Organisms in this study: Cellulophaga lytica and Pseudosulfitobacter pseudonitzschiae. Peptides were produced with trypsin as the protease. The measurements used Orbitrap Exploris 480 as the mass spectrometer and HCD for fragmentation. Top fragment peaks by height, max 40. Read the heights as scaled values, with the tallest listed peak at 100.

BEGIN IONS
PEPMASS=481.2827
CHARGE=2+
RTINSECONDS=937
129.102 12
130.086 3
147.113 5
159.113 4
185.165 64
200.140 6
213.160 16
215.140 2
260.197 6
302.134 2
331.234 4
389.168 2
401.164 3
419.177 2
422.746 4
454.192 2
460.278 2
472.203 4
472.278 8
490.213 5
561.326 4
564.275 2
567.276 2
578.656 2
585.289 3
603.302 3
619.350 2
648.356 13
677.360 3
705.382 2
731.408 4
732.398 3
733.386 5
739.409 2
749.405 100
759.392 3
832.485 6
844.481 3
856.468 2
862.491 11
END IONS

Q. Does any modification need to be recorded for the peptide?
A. Nope.

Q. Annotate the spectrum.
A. 129.10 [y(1)-H2O+]; 130.09 [y(1)-NH3+]; 147.11 [y(1)+]; 185.17 [a(2)+]; 213.16 [b(2)+]; 215.14 [internal IT]; 260.20 [y(2)+]; 302.13 [internal TEA]; 331.23 [y(3)+]; 389.17 [internal STEA]; 419.18 [internal TSTE]; 422.75 [y(8)-H2O++]; 460.28 [y(4)+]; 472.28 [prec-H2O++]; 561.33 [y(5)+]; 648.36 [y(6)+]; 749.41 [y(7)+]; 844.48 [y(8)-H2O+]; 862.49 [y(8)+]

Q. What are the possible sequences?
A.
#1 VITSTEALK: 0.99

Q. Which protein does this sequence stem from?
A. Dihydrolipoyl dehydrogenase (Celly_3023, F0RCV8, Cellulophaga lytica), residues 182 to 190.

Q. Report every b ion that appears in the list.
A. b2.

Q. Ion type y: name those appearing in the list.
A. y1, y2, y3, y4, y5, y6, y7 and y8.

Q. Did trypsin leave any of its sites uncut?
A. No missed cleavages.